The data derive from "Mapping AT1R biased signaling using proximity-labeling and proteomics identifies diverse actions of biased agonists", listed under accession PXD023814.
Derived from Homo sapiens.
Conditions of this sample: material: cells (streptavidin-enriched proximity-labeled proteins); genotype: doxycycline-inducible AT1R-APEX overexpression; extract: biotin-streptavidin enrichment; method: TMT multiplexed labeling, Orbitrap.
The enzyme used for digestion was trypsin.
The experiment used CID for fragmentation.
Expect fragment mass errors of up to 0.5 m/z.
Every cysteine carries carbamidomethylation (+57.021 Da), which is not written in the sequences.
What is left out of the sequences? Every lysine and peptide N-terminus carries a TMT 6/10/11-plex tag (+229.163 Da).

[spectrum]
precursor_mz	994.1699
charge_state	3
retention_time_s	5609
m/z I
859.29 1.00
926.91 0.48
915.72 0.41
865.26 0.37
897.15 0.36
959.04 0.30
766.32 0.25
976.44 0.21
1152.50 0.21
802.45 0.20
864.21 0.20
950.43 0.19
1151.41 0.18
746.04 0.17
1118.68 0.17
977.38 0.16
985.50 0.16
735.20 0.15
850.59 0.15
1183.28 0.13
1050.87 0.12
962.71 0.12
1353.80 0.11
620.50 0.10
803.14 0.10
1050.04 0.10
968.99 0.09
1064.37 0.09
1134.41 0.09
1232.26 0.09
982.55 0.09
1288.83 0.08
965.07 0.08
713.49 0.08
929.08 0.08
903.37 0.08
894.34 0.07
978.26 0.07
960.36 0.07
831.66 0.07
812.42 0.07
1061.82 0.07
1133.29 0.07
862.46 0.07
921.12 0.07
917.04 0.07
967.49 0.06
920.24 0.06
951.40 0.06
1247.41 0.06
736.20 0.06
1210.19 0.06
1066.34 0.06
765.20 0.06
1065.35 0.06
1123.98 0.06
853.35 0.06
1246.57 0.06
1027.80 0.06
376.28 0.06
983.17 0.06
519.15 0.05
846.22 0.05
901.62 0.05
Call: ISGESMESTPELLLISSLEDTNETR [0.99]
Mods: only the fixed ones
Monoisotopic mass: 2979.4797 Da
Backbone bonds with an ion: 8 of 24
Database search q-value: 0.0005
From protein: C-myc promoter-binding protein (DENND4A, Q7Z401)
Organism: Homo sapiens
Precursor neutral mass: 2979.488 Da
Order taken from the database: I1-E4, S5-L14, I15-S16, D20-T21, E23-R25
Annotation: [(519.15, "y4"), (735.20, "y6"), (864.21, "y7"), (977.38, "y8"), (1064.37, "y9"), (1183.28, "y21^2"), (859.29, "b14^2"), (959.04, "b16^2"), (1288.83, "b22^2"), (846.22, "y7-18"), (960.36, "y8-17"), (1134.41, "y10-17"), (1246.57, "y11-18"), (1050.04, "b18-18^2"), (746.04, "y13^2 or b12^2"), (802.45, "y14^2 or b13^2"), (915.72, "y16^2 or b15^2"), (950.43, "b16-18^2 or b16-17^2"), (1151.41, "y10 or b9"), (736.20, "y6 M+1"), (978.26, "y8 M+1"), (1065.35, "y9 M+1")]